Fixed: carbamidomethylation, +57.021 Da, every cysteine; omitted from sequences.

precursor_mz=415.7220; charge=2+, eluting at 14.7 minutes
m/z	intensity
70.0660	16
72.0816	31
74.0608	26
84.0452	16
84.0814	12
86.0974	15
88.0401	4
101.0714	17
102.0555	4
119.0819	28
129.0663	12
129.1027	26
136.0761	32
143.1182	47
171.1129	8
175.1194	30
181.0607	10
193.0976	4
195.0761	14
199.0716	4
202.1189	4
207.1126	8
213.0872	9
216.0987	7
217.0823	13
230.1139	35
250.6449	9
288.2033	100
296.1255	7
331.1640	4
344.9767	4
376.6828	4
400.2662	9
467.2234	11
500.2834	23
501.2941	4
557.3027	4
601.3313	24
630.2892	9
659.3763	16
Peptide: TQTPDIR - 95%
Modifications: none
Elemental formula: C34H59N11O13
Monoisotopic mass: 829.4294 Da
Error: +0.1 ppm
Explained intensity: 50%
Backbone bonds with an ion: 4 of 6
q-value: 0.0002
Observed mass: 829.429 Da
Order not shown by the fragments: T1-Q2, P4-D5
Labelled peaks: [(288.2033, "y(2)"), (230.1139, "b(2)"), (175.1194, "y(1)"), (74.0608, "a(1)"), (601.3313, "y(5)"), (500.2834, "y(4)"), (101.0714, "Q immonium"), (70.0660, "P immonium"), (84.0452, "Q-NH3 immonium"), (86.0974, "L/I immonium"), (213.0872, "b(2)-NH3"), (250.6449, "y(4)(2+)"), (88.0401, "D immonium"), (331.1640, "b(3)"), (202.1189, "a(2)")]

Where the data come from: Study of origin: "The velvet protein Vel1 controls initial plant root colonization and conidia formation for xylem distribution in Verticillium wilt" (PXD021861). The sample comes from Verticillium dahliae JR2. Experimental condition: strain: JR2; material: vegetative mycelium; medium: potato dextrose medium; time: 72 h growth; extract: GFP-Trap affinity pull-down eluate. Enzyme: trypsin. Note that the data were acquired on Q Exactive HF with HCD fragmentation.